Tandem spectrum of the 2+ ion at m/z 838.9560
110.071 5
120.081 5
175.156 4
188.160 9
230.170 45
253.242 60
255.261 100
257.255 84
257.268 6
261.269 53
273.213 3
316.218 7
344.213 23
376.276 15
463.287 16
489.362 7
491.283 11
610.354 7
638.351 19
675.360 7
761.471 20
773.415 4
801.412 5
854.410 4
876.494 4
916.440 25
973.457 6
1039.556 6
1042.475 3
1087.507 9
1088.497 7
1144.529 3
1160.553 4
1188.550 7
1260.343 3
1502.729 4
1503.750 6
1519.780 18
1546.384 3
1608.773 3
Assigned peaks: 376.276 y1 +K(tmt); 489.362 y2 +L; 761.471 y5 +GNT; 876.494 y6 +D; 1039.556 y7 +Y; 344.213 b1 +(tmt)-N; 491.283 b2 +F; 638.351 b3 +F; 801.412 b4 +Y; 916.440 b5 +D; 973.457 b6 +G; 1087.507 b7 +N; 1188.550 b8 +T; 316.218 a1; 463.287 a2; 610.354 a3; 773.415 a4; 1160.553 a8; 120.081 imm(F); 230.170 intact tag
Top hit: (tmt)-NFFYDGNTLK(tmt)
ID confidence: near certain, 99%
Mass error: -0.1 ppm | Matched intensity: 39% | Bonds covered: 9 of 9 | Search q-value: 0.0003 | Species: Mytilus galloprovincialis | Precursor neutral mass: 1675.897 Da

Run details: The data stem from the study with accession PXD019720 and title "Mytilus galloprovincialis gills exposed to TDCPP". Species of origin: Mytilus galloprovincialis. Sample details: run type: fraction series; material: gills; mixed conditions: control, solvent control (acetone) and TDCPP 10 µg/L at 7 and 28 days; extract: high pH reversed-phase peptide fraction; fraction: fraction 6. Digestion enzyme: trypsin. Instrument: LTQ Orbitrap Elite.